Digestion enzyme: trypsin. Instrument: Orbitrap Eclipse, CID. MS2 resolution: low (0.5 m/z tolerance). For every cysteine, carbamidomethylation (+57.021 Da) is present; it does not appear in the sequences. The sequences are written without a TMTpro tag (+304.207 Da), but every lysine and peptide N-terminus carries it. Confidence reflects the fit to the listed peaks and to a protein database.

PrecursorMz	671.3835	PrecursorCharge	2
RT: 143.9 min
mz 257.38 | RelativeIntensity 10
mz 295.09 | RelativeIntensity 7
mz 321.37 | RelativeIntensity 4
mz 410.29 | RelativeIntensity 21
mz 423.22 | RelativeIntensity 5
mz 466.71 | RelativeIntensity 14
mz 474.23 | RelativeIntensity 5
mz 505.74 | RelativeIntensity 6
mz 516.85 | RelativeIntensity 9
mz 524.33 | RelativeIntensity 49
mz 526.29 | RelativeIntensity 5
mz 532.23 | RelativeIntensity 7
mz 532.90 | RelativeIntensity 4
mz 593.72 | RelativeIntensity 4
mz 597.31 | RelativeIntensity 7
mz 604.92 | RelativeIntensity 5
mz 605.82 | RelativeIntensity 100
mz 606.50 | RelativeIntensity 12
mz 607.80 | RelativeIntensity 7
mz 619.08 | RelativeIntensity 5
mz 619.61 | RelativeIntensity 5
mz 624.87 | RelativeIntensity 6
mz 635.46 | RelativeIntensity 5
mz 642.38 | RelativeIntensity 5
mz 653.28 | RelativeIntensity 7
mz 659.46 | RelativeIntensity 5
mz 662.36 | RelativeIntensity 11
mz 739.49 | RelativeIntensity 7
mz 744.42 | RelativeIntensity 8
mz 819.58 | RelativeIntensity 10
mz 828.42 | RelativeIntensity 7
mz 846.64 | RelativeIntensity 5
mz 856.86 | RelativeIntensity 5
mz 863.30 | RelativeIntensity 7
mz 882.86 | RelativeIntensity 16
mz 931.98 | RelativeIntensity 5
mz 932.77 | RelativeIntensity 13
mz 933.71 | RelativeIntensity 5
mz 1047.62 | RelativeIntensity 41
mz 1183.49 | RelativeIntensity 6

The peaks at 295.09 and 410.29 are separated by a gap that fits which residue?
Gap of 115.20 observed, consistent with residue mass 115.03 for aspartate (D).

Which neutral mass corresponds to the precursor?
Computed: 1340.752 Da. Method: (m/z − 1.00728) × 2.

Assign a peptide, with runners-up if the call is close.
SINSILDYI
Reliability: 99%

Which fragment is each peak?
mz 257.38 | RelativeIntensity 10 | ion ?
mz 295.09 | RelativeIntensity 7 | ion y2
mz 321.37 | RelativeIntensity 4 | ion ?
mz 410.29 | RelativeIntensity 21 | ion y3
mz 423.22 | RelativeIntensity 5 | ion ?
mz 466.71 | RelativeIntensity 14 | ion ?
mz 474.23 | RelativeIntensity 5 | ion ?
mz 505.74 | RelativeIntensity 6 | ion ?
mz 516.85 | RelativeIntensity 9 | ion ?
mz 524.33 | RelativeIntensity 49 | ion ?
mz 526.29 | RelativeIntensity 5 | ion ?
mz 532.23 | RelativeIntensity 7 | ion ?
mz 532.90 | RelativeIntensity 4 | ion ?
mz 593.72 | RelativeIntensity 4 | ion ?
mz 597.31 | RelativeIntensity 7 | ion ?
mz 604.92 | RelativeIntensity 5 | ion ?
mz 605.82 | RelativeIntensity 100 | ion ?
mz 606.50 | RelativeIntensity 12 | ion ?
mz 607.80 | RelativeIntensity 7 | ion ?
mz 619.08 | RelativeIntensity 5 | ion ?
mz 619.61 | RelativeIntensity 5 | ion b3
mz 624.87 | RelativeIntensity 6 | ion ?
mz 635.46 | RelativeIntensity 5 | ion ?
mz 642.38 | RelativeIntensity 5 | ion ?
mz 653.28 | RelativeIntensity 7 | ion ?
mz 659.46 | RelativeIntensity 5 | ion ?
mz 662.36 | RelativeIntensity 11 | ion precursor-H2O^2
mz 739.49 | RelativeIntensity 7 | ion ?
mz 744.42 | RelativeIntensity 8 | ion ?
mz 819.58 | RelativeIntensity 10 | ion b5
mz 828.42 | RelativeIntensity 7 | ion ?
mz 846.64 | RelativeIntensity 5 | ion ?
mz 856.86 | RelativeIntensity 5 | ion ?
mz 863.30 | RelativeIntensity 7 | ion ?
mz 882.86 | RelativeIntensity 16 | ion ?
mz 931.98 | RelativeIntensity 5 | ion ?
mz 932.77 | RelativeIntensity 13 | ion b6
mz 933.71 | RelativeIntensity 5 | ion ?
mz 1047.62 | RelativeIntensity 41 | ion b7
mz 1183.49 | RelativeIntensity 6 | ion ?

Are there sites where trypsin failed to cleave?
No missed sites.

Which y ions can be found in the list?
y2 and y3.

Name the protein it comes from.
COP9 signalosome complex subunit 2 (Cops2, P61202), residues 111 to 119.

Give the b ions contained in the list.
b3, b5, b6 and b7.